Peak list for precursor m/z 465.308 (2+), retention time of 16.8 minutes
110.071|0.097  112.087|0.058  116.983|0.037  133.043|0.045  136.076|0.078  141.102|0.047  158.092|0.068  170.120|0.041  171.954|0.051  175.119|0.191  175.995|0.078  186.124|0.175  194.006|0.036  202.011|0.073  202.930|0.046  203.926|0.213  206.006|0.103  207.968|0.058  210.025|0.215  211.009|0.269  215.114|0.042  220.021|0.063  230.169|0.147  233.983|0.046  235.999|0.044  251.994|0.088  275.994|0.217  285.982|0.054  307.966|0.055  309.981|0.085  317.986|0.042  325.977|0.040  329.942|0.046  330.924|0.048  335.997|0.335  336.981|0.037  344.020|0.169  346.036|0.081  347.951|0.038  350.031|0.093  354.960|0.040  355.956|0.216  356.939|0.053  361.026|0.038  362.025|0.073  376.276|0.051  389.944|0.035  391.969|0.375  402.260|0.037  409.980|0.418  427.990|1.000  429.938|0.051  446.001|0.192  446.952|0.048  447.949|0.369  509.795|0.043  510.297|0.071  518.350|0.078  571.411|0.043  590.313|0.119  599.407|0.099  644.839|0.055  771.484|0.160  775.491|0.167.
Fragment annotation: y1 at 175.119, b4 at 599.407, y1-NH3 at 158.092, y2-NH3 at 215.114, a4 at 571.411, immonium R-NH3 at 112.087, tag ion at 230.169
Match: K(tmt)IGAVGR
Chance of being right: 0.25
Runners-up: (tmt)-KIGAVGR (0.05)
Neutral mass: 928.601 Da

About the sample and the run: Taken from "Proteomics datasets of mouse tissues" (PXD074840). The sample is from Mus musculus. The sample: strain: C57BL/6N; sex: male and female mixed in TMT set. Proteins were cut into peptides with trypsin. How were the spectra acquired? On Orbitrap Exploris 240, using HCD.